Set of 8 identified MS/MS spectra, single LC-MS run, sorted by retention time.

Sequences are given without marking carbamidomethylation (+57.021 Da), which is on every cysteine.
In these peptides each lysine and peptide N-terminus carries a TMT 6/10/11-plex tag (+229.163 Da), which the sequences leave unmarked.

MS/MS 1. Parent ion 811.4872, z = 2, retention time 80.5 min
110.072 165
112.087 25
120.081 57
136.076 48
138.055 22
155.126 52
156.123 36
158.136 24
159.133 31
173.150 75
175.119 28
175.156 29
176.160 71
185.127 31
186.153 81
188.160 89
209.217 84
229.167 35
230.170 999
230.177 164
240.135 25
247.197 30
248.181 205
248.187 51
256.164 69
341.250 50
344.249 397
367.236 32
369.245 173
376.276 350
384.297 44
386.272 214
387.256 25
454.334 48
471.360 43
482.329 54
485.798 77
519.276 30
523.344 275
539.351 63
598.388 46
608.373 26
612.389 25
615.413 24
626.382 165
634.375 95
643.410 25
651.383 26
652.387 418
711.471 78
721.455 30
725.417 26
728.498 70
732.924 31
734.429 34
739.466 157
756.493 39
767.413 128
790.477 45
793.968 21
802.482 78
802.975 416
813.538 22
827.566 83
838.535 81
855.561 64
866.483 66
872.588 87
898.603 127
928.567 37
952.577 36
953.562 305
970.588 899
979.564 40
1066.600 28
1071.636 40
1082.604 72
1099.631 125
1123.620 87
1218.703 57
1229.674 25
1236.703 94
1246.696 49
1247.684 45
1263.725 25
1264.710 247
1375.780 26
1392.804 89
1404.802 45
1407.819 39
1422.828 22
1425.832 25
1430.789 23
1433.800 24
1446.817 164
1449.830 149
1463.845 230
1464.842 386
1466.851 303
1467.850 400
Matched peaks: 376.28 (y1) | 523.34 (y2) | 652.39 (y3) | 767.41 (y4) | 866.48 (y5) | 979.56 (y6) | 1066.60 (y7) | 1123.62 (y8) | 1236.70 (y9) | 386.27 (b1) | 643.41 (b4) | 756.49 (b5) | 855.56 (b6) | 970.59 (b7) | 485.80 (b7^2) | 1099.63 (b8) | 1246.70 (b9) | 634.38 (y3-H2O) | 1218.70 (y9-H2O) | 482.33 (b2-NH3) | 539.35 (b3-NH3) | 626.38 (b4-NH3) | 739.47 (b5-NH3) | 838.54 (b6-NH3) | 952.58 (b7-H2O) | 953.56 (b7-NH3) | 1082.60 (b8-NH3) | 1229.67 (b9-NH3) | 471.36 (a2) | 615.41 (a4) | 728.50 (a5) | 827.57 (a6) | 1071.64 (a8) | 802.48 (p-H2O^2) | 802.98 (p-NH3^2) | 112.09 (immonium R-NH3) | 120.08 (immonium F) | 230.17 (tag ion)
Potential peptides:
#1 RLGSLVDEFK (firm, 99%)
Molecular formula: C68[13C]8H126N16[15N]2O20 | Theoretical neutral mass: 1620.9605 Da | Mass error: -0.4 ppm | Protein's organism: Homo sapiens | Stretches of unproven order: none

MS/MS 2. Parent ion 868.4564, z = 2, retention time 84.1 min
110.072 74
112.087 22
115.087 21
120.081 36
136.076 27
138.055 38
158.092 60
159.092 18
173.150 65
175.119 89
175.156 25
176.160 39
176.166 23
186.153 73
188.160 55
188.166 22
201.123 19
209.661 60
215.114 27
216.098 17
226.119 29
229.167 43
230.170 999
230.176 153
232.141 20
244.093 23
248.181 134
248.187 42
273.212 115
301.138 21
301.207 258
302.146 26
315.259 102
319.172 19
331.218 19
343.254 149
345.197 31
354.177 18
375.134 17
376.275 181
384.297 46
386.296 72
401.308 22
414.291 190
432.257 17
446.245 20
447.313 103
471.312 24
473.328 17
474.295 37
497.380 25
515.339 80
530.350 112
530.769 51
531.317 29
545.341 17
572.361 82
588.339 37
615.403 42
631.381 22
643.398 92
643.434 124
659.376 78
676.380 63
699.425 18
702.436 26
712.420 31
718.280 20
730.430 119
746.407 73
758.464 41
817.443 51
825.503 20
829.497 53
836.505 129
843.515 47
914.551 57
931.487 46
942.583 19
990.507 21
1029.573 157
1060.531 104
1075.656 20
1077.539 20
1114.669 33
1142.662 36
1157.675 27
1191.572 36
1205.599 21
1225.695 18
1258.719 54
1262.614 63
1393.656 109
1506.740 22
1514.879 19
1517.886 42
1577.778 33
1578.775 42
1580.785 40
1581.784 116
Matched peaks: 175.12 (y1) | 232.14 (y2) | 319.17 (y3) | 432.26 (y4) | 545.34 (y5) | 676.38 (y6) | 990.51 (y9) | 1077.54 (y10) | 1205.60 (y12) | 1262.61 (y13) | 1393.66 (y14) | 343.25 (b1) | 474.30 (b2) | 531.32 (b3) | 588.34 (b4) | 659.38 (b5) | 746.41 (b6) | 817.44 (b7) | 931.49 (b8) | 1060.53 (b9) | 1191.57 (b10) | 158.09 (y1-NH3) | 215.11 (y2-NH3) | 302.15 (y3-NH3) | 315.26 (a1) | 631.38 (a5) | 216.10 (internal-GAS) | 375.13 (internal-NEM) | 112.09 (immonium R-NH3) | 230.17 (tag ion)
Potential peptides:
#1 IMGGASANEMLLSGR (firm, 99%)
Molecular formula: C69[13C]4H127N20[15N]O23S2 | Theoretical neutral mass: 1734.8960 Da | Mass error: +1.3 ppm | Protein's organism: Homo sapiens | Stretches of unproven order: none
Probable second peptide in the scan: AITGASLADIM[Oxidation]AK [z=2] - 376.28 (y1) | 414.29 (b2) | 447.31 (y2) | 515.34 (b3) | 572.36 (b4) | 643.40 (b5) | 730.43 (b6) | 843.52 (b7) | 914.55 (b8) | 1029.57 (b9) | 1142.66 (b10)

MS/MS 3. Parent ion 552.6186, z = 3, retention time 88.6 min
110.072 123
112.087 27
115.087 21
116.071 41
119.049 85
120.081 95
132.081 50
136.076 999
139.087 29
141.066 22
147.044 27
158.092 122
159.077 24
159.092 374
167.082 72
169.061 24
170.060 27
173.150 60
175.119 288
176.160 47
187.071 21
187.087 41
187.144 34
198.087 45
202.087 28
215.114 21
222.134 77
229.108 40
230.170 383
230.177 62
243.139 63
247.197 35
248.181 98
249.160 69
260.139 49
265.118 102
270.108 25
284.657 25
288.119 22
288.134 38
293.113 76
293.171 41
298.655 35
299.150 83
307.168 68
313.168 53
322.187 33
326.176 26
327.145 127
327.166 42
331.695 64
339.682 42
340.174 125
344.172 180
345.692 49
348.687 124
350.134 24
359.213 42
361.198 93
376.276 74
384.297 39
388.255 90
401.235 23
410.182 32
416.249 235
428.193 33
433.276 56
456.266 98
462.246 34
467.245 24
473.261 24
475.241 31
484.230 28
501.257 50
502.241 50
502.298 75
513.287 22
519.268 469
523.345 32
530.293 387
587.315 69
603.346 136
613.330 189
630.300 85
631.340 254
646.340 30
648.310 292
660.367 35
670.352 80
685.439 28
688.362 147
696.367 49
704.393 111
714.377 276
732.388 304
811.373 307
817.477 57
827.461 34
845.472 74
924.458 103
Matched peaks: 175.12 (y1) | 361.20 (y2) | 462.25 (y3) | 519.27 (y4) | 260.14 (y4^2) | 648.31 (y5) | 811.37 (y6) | 924.46 (y7) | 416.25 (b1) | 530.29 (b2) | 631.34 (b3) | 732.39 (b4) | 845.47 (b5) | 158.09 (y1-NH3) | 344.17 (y2-NH3) | 501.26 (y4-H2O) | 502.24 (y4-NH3) | 630.30 (y5-H2O) | 613.33 (b3-H2O) | 714.38 (b4-H2O) | 827.46 (b5-H2O) | 388.26 (a1) | 502.30 (a2) | 603.35 (a3) | 704.39 (a4) | 817.48 (a5) | 141.07 (internal-GT-H2O) | 159.08 (internal-GT) | 169.06 (internal-EG-H2O) | 187.07 (internal-EG) | 265.12 (internal-YE-CO) | 270.11 (internal-EGT-H2O) | 288.12 (internal-EGT) | 288.13 (internal-TW) | 293.11 (internal-YE) | 350.13 (internal-YEG) | 112.09 (immonium R-NH3) | 136.08 (immonium Y) | 159.09 (immonium W) | 230.17 (tag ion)
Potential peptides:
#1 WNTTLYEGTWR (firm, 99%)
Molecular formula: C74[13C]4H111N18[15N]O21 | Theoretical neutral mass: 1654.8306 Da | Mass error: +2.0 ppm | Protein's organism: Homo sapiens | Stretches of unproven order: none

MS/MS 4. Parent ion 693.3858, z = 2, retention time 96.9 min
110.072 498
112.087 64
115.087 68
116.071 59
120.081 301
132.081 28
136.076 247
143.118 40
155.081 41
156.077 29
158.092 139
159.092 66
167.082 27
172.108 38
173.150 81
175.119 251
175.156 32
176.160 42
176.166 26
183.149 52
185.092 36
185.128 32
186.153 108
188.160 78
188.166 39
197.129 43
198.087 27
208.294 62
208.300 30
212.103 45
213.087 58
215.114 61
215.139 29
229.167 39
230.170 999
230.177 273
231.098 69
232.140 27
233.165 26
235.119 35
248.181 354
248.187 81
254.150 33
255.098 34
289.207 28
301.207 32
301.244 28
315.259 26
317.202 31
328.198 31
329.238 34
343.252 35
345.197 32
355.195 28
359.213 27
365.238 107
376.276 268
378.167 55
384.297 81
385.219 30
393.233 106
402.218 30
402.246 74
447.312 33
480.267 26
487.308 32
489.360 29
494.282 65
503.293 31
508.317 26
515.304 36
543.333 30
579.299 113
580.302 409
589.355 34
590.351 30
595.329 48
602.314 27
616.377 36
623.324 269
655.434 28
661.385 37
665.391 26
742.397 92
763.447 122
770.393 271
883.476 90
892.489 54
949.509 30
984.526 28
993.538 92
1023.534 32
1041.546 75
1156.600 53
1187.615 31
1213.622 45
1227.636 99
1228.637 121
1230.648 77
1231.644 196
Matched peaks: 175.12 (y1) | 232.14 (y2) | 402.25 (y4) | 503.29 (y5) | 616.38 (y6) | 763.45 (y7) | 892.49 (y8) | 993.54 (y9) | 393.23 (b1) | 494.28 (b2) | 623.32 (b3) | 770.39 (b4) | 883.48 (b5) | 984.53 (b6) | 1041.55 (b7) | 158.09 (y1-NH3) | 215.11 (y2-NH3) | 328.20 (y3-NH3) | 385.22 (y4-NH3) | 1023.53 (b7-H2O) | 365.24 (a1) | 595.33 (a3) | 742.40 (a4) | 378.17 (internal-TEF) | 112.09 (immonium R-NH3) | 120.08 (immonium F) | 136.08 (immonium Y) | 230.17 (tag ion)
Potential peptides:
#1 YTEFLTGLGR (firm, 99%)
Molecular formula: C61[13C]4H101N14[15N]O18 | Theoretical neutral mass: 1384.7554 Da | Mass error: +1.2 ppm | Protein's organism: Homo sapiens | Stretches of unproven order: none

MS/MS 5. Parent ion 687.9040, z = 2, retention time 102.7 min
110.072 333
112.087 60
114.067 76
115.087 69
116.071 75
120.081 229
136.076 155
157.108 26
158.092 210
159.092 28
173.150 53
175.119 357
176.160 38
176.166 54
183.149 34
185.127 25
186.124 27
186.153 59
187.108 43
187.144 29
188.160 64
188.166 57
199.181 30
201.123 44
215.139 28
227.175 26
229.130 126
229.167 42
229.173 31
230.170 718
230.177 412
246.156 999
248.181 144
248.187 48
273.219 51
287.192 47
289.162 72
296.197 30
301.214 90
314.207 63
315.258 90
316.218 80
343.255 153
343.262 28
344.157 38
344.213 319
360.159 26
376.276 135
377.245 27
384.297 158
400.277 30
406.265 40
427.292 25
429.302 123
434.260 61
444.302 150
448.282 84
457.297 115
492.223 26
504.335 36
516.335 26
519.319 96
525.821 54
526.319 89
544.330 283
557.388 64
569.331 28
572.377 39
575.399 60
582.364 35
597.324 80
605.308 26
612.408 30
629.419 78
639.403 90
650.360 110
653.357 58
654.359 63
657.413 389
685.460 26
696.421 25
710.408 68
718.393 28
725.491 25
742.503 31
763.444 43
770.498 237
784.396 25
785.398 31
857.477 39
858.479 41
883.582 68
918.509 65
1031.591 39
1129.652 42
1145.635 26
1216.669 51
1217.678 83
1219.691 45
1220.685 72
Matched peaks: 175.12 (y1) | 246.16 (y2) | 492.22 (y4) | 605.31 (y5) | 718.39 (y6) | 918.51 (y8) | 1031.59 (y9) | 344.21 (b1) | 457.30 (b2) | 544.33 (b3) | 657.41 (b4) | 770.50 (b5) | 883.58 (b6) | 1129.65 (b8) | 157.11 (y1-H2O) | 158.09 (y1-NH3) | 229.13 (y2-NH3) | 344.16 (y3-NH3) | 526.32 (b3-H2O) | 639.40 (b4-H2O) | 316.22 (a1) | 429.30 (a2) | 516.34 (a3) | 629.42 (a4) | 742.50 (a5) | 296.20 (internal-ISL-H2O) | 314.21 (internal-ISL) | 360.16 (internal-IMD) | 427.29 (internal-ISLI) | 112.09 (immonium R-NH3) | 230.17 (tag ion)
Potential peptides:
#1 NISLIIMDAR (firm, 99%)
Molecular formula: C57[13C]4H108N15[15N]O17S | Theoretical neutral mass: 1373.7904 Da | Mass error: +2.2 ppm | Protein's organism: Homo sapiens | Stretches of unproven order: M7-D8
Probable second peptide in the scan: GFYLFVEGGR [z=2] - 289.16 (y3) | 434.26 (b2) | 597.32 (b3) | 710.41 (b4) | 857.48 (b5)

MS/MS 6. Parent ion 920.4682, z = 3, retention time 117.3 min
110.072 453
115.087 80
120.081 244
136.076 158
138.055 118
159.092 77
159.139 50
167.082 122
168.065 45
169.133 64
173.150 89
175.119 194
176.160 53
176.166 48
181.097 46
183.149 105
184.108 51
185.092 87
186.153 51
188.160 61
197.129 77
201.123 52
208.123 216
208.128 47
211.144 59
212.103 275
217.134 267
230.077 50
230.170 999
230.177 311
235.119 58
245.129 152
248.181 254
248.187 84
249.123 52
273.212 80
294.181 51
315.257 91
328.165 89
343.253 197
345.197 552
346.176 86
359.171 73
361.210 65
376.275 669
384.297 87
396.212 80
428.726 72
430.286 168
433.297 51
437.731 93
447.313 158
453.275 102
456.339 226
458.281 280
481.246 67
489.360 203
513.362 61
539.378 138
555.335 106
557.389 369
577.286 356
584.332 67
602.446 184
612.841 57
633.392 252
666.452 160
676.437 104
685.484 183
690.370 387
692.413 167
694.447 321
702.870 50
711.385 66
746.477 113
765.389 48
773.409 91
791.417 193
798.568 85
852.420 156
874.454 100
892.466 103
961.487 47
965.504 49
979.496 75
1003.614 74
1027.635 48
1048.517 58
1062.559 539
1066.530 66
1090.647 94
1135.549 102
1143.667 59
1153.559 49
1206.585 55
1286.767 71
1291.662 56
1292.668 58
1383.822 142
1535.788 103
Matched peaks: 175.12 (y1) | 765.39 (y6) | 852.42 (y7) | 965.50 (y8) | 1062.56 (y9) | 1291.66 (y11) | 1535.79 (y13) | 361.21 (b1) | 577.29 (b3) | 690.37 (b4) | 791.42 (b5) | 892.47 (b6) | 979.50 (b7) | 1066.53 (b8) | 1153.56 (b9) | 773.41 (b5-H2O) | 874.45 (b6-H2O) | 961.49 (b7-H2O) | 1048.52 (b8-H2O) | 1135.55 (b9-H2O) | 1206.59 (b10-H2O) | 328.17 (internal-PFT-H2O) | 346.18 (internal-PFT) | 120.08 (immonium F) | 230.17 (tag ion) | 1292.67 (y11 M+1)
Potential peptides:
#1 MSEITTSSSAPFTQPLSSNEIFR (firm, 99%)
Molecular formula: C117[13C]4H192N29[15N]O41S | Theoretical neutral mass: 2758.3687 Da | Mass error: +5.1 ppm | Protein's organism: Homo sapiens | Stretches of unproven order: S2-E3, P11-F12, T13-Q14, S18-F22

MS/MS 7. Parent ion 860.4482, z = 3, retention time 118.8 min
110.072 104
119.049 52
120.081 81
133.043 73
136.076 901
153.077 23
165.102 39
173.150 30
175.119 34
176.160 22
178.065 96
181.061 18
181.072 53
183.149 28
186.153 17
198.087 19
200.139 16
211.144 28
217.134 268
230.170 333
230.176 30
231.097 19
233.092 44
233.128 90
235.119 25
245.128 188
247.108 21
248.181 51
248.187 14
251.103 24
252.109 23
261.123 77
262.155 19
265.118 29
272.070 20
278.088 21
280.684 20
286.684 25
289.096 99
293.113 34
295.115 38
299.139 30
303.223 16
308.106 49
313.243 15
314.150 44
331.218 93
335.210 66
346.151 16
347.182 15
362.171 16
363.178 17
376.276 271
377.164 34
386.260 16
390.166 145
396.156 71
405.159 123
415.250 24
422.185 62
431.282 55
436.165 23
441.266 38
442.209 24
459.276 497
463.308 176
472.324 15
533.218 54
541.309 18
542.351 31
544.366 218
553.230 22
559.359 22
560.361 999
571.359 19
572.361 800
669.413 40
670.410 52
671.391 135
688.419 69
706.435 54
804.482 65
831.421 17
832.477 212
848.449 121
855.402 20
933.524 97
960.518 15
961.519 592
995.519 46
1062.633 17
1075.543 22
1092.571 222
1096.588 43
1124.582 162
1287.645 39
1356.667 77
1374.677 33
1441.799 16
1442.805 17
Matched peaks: 376.28 (y1) | 463.31 (y2) | 560.36 (y3) | 280.68 (y3^2) | 688.42 (y4) | 848.45 (y5) | 995.52 (y6) | 1092.57 (y7) | 331.22 (b1) | 459.28 (b2) | 572.36 (b3) | 669.41 (b4) | 832.48 (b5) | 961.52 (b6) | 1124.58 (b7) | 1287.65 (b8) | 1374.68 (b9) | 542.35 (y3-H2O) | 670.41 (y4-H2O) | 671.39 (y4-NH3) | 831.42 (y5-NH3) | 1075.54 (y7-NH3) | 441.27 (b2-H2O) | 1356.67 (b9-H2O) | 303.22 (a1) | 431.28 (a2) | 544.37 (a3) | 804.48 (a5) | 933.52 (a6) | 1096.59 (a7) | 183.15 (internal-LP-CO) | 211.14 (internal-LP) | 217.13 (internal-PF-CO) | 233.09 (internal-YS-H2O) | 233.13 (internal-PY-CO) | 245.13 (internal-PF) | 251.10 (internal-YS) | 261.12 (internal-PY) | 265.12 (internal-YE-CO) | 289.10 (internal-CQ) | 293.11 (internal-YE) | 308.11 (internal-FC) | 390.17 (internal-PYE) | 405.16 (internal-PFC) | 436.17 (internal-FCQ) | 533.22 (internal-PFCQ) | 553.23 (internal-PYEY) | 120.08 (immonium F) | 133.04 (immonium C(cam)) | 136.08 (immonium Y) | 230.17 (tag ion)
Potential peptides:
#1 TQLPYEYYSLPFCQPSK (firm, 99%)
Molecular formula: C115[13C]8H181N23[15N]2O33S | Theoretical neutral mass: 2578.3183 Da | Mass error: +1.7 ppm | Protein's organism: Homo sapiens | Stretches of unproven order: none

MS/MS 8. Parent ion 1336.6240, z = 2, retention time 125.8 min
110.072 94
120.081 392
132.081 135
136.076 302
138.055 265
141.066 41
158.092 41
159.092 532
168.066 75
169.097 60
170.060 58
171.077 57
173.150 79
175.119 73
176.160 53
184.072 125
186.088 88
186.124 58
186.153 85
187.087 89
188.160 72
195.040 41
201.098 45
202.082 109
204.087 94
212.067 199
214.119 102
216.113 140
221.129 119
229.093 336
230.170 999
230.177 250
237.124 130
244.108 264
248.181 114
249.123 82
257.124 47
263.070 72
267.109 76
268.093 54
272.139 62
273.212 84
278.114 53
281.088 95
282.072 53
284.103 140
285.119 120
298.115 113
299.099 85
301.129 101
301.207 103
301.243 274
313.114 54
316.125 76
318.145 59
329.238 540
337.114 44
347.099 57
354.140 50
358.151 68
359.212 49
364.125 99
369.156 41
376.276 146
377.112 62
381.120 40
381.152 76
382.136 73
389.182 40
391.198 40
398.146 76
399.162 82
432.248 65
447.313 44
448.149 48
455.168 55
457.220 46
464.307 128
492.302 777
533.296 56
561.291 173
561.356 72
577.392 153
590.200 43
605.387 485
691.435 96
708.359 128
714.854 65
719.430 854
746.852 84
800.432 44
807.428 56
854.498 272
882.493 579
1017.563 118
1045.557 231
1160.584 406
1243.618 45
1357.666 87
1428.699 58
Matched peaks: 237.12 (y2) | 329.24 (b1) | 492.30 (b2) | 605.39 (b3) | 719.43 (b4) | 882.49 (b5) | 1045.56 (b6) | 1160.58 (b7) | 1243.62 (b8-CH4SO) | 1357.67 (b9-CH4SO) | 1428.70 (b10-CH4SO) | 301.24 (a1) | 464.31 (a2) | 577.39 (a3) | 691.44 (a4) | 854.50 (a5) | 1017.56 (a6) | 158.09 (internal-NA-CO) | 184.07 (internal-NS-H2O) | 186.09 (internal-NA) | 186.12 (internal-NV-CO) | 201.10 (internal-NN-CO) | 202.08 (internal-NS) | 214.12 (internal-NV) | 216.11 (internal-GW-CO) | 221.13 (internal-TF-CO) | 229.09 (internal-NN) | 244.11 (internal-GW) | 249.12 (internal-TF) | 257.12 (internal-NAA) | 263.07 (internal-DM[Oxidation]) | 278.11 (internal-NY) | 298.12 (internal-NNS-H2O) | 301.13 (internal-WN) | 316.13 (internal-NNS) | 358.15 (internal-GWN) | 377.11 (internal-DM[Oxidation]N) | 391.20 (internal-YIN) | 448.15 (internal-DM[Oxidation]NA) | 457.22 (internal-NVGW) | 120.08 (immonium F) | 136.08 (immonium Y) | 159.09 (immonium W) | 230.17 (tag ion)
Potential peptides:
#1 VYINYYDM[Oxidation]NAANVGWNNSTFA (good, 90%)
Molecular formula: C118[13C]4H171N28[15N]O37S | Theoretical neutral mass: 2671.2216 Da | Mass error: +4.4 ppm | Protein's organism: Homo sapiens | Stretches of unproven order: M8-T19, F20-A21

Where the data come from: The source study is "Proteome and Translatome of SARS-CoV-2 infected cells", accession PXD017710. Material from Homo sapiens was analysed. Protease used: trypsin. Instrument = Q Exactive HF; fragmentation = HCD.